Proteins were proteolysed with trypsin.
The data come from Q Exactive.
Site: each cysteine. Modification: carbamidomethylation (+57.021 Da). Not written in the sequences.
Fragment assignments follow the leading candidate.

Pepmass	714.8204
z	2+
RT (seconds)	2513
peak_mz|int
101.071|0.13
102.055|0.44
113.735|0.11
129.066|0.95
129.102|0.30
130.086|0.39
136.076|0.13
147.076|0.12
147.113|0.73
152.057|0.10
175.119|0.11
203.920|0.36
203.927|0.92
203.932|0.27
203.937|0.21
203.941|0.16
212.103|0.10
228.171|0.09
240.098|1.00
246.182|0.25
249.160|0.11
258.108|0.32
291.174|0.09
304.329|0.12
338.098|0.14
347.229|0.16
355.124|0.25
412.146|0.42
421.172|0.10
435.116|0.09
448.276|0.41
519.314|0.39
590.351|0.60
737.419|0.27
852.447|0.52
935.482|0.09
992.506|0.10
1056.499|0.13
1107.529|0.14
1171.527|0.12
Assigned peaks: 147.113 y1, 246.182 y2, 347.229 y3, 448.276 y4, 519.314 y5, 590.351 y6, 737.419 y7, 852.447 y8, 1056.499 y10, 1171.527 y11, 258.108 b2, 129.102 y1-H2O, 130.086 y1-NH3, 228.171 y2-H2O, 935.482 y9-CH4SO, 992.506 y10-CH4SO, 1107.529 y11-CH4SO, 240.098 b2-H2O, 355.124 b3-H2O, 412.146 b4-H2O, 102.055 a1, 435.116 internal DGM(ox)D, 101.071 imm. Q
Potential peptides:
- EQDGM(ox)DFAATTVK	confident
Theoretical neutral mass: 1427.6239 Da; Explained intensity: 64%; Measured neutral mass: 1427.626 Da; Stretches of unproven order: E1-Q2, G4-M5